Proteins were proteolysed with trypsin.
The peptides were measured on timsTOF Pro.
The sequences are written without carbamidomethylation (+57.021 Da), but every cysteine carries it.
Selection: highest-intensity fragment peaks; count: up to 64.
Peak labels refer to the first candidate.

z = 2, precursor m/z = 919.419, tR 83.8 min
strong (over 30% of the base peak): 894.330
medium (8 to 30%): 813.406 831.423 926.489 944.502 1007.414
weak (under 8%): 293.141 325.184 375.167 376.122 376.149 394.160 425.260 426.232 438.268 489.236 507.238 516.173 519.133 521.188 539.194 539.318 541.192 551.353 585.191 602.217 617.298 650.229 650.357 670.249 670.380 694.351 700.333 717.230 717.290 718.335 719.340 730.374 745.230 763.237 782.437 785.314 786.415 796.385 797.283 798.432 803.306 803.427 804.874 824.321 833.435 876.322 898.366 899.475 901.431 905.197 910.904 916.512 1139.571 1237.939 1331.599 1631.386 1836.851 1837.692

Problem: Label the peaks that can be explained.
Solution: {"y_4": 539.19, "y_6 +EE": 797.28, "y_7 +P": 894.33, "y_8 +I": 1007.41, "y_11 +PNI": 1331.60, "b_3 +YET": 394.16, "b_4 +L": 507.24, "b_6 +PN": 718.34, "b_7 +I": 831.42, "b_8 +I": 944.50, "y_4-H2O": 521.19, "y_5-H2O": 650.23, "y_7-H2O": 876.32, "b_3-H2O": 376.15, "b_4-H2O": 489.24, "b_6-H2O": 700.33, "b_7-H2O": 813.41, "b_8-H2O": 926.49, "a_7": 803.43, "a_8": 916.51, "precursor-NH3++": 910.90, "int(LPN)": 325.18, "int(TLPN)": 426.23, "int(LPNI)": 438.27, "int(PEEC)": 516.17, "int(PEECSC)": 763.24}

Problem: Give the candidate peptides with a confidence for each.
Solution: YETLPNIIPEECSCI - 0.99

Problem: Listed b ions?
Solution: b3, b4, b6, b7 and b8.

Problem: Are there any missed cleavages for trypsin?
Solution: No missed cleavages.

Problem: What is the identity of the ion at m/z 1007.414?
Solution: You are looking at y_8 at m/z 1007.414, which corresponds to the last 8 residues (IPEECSCI), charge 1+.

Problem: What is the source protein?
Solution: Inhibin alpha chain (inha, A0A1S3MWT4, Salmo salar), residues 339 to 353 (not unique: other genes encoding it, 1).